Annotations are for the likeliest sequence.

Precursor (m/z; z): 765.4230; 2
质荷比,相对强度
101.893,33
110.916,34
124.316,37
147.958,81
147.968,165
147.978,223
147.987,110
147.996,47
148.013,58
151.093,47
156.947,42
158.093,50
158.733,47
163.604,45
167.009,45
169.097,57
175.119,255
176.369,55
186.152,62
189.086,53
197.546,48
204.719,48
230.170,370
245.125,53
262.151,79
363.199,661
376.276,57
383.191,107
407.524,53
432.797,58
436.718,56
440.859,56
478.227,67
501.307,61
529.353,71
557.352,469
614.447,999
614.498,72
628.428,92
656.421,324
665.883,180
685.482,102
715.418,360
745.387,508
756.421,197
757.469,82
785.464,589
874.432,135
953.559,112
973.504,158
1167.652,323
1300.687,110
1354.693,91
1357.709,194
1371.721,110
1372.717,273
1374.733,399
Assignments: y1 +R 175.119; y2 +S 262.151; y3 +T 363.199; y4 +D 478.227; y7 +PAV 745.387; y8 +E 874.432; y9 +V 973.504; b2 +(tmt)-VK(succ) 557.352; b3 +V 656.421; b4 +E 785.464; b6 +PA 953.559; b8 +VD 1167.652; y1-NH3 158.093; y2-NH3 245.125; a2 529.353; a3 628.428; a4 757.469; precursor-H2O(2+) 756.421; int PA 169.097; int TS 189.086; int PAVD 383.191; whole tag 230.170
Best candidate: (tmt)-VK(succ)VEPAVDTSR
Match probability: 90%
Competing matches: none
Molecular formula: C63[13C]4H113N16[15N]O23
Theoretical neutral mass: 1528.8300 Da
Mass error: +1.0 ppm
Bonds covered: 8 of 10
Source protein: Filamin B (FLNB, A0A8C0PEU4)
Protein positions: 1220-1230
Species: Canis lupus
Neutral mass: 1528.831 Da
Stretches of unproven order: V1-K2, P5-A6

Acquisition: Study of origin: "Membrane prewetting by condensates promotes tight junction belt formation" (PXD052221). The sample material stems from Canis lupus familiaris. Recorded for this sample: strain: MDCK-II. The proteins underwent trypsin digestion. Which instrument? Orbitrap Fusion Lumos.